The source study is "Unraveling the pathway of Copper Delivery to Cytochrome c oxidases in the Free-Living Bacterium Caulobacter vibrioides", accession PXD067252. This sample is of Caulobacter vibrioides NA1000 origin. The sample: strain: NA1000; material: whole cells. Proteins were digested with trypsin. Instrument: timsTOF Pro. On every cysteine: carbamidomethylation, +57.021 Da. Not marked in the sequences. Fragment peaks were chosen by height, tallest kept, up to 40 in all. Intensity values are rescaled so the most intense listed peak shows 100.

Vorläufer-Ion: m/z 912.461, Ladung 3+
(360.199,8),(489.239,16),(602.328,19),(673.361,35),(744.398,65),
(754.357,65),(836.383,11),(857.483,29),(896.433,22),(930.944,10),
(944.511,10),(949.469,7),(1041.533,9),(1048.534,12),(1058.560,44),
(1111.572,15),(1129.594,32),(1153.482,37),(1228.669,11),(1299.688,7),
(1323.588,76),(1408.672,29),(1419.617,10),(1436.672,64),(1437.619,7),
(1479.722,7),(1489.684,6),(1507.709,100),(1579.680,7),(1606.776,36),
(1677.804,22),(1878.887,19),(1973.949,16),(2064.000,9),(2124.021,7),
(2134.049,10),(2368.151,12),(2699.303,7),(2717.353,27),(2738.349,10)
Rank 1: AIFSAHCHNDLGLAVANSIAAIEGGAR
Match confidence: 0.99
Modifications: only the fixed ones | Theoretical neutral mass: 2734.3609 Da | Matched intensity: 84% | Bond coverage: 13 of 26 | From protein: 2-isopropylmalate synthase (leuA, B8H607) | Position in protein: 207-233 | Species: Caulobacter vibrioides | Neutral mass: 2734.361 Da | Residues whose order the peaks leave open: A1-D10, L11-G12, G24-R27
Matched peaks: {"b(14)": 1507.709, "b(12)": 1323.588, "b(14)++": 754.357, "y(8)": 744.398, "b(13)": 1436.672, "y(11)": 1058.560, "b(10)": 1153.482, "b(15)": 1606.776, "y(7)": 673.361, "y(12)": 1129.594, "a(13)": 1408.672, "y(9)": 857.483, "b(17)++": 896.433, "b(16)": 1677.804, "y(6)": 602.328, "b(18)": 1878.887, "y(5)": 489.239, "b(19)-H2O": 1973.949, "y(13)": 1228.669, "b(21)": 2134.049, "b(18)-H2O++": 930.944, "y(10)": 944.511, "y(11)-NH3": 1041.533, "y(4)": 360.199, "y(14)": 1299.688, "a(14)": 1479.722}